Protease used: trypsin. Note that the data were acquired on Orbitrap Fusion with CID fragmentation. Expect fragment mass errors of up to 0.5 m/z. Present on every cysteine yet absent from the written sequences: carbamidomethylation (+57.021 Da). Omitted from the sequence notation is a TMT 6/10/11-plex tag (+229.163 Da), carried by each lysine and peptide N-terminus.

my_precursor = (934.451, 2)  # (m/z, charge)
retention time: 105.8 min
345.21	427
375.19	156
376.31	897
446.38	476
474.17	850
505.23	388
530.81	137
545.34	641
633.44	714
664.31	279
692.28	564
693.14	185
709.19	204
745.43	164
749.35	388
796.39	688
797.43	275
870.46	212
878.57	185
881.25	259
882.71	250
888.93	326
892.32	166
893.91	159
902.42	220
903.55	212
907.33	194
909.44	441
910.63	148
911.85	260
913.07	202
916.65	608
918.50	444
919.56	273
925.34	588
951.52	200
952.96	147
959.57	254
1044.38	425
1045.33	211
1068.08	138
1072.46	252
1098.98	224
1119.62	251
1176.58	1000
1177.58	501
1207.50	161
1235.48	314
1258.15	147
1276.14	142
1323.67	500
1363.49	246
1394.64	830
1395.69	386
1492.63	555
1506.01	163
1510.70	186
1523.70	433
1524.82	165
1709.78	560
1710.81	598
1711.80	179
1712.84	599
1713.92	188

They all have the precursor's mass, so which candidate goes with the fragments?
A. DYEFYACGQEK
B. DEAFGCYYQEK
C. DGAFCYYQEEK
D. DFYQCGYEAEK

B, DEAFGCYYQEK. The b and y ion matches total 8 for A, 20 for B, 8 for C and 7 for D.

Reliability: secure, 99%
Assigned peaks: 345.21 -> b1, 376.31 -> y1, 446.38 -> a2, 474.17 -> b2, 505.23 -> y2, 545.34 -> b3, 633.44 -> y3, 664.31 -> a4, 692.28 -> b4, 693.14 -> b4 iso1, 749.35 -> b5, 796.39 -> y4, 797.43 -> y4 iso1, 909.44 -> b6, 910.63 -> b6 iso1, 925.34 -> p-18(2+), 959.57 -> y5, 1072.46 -> b7, 1119.62 -> y6, 1176.58 -> y7, 1177.58 -> y7 iso1, 1207.50 -> a8, 1235.48 -> b8, 1323.67 -> y8, 1363.49 -> b9, 1394.64 -> y9, 1395.69 -> y9 iso1, 1492.63 -> b10, 1523.70 -> y10, 1524.82 -> y10 iso1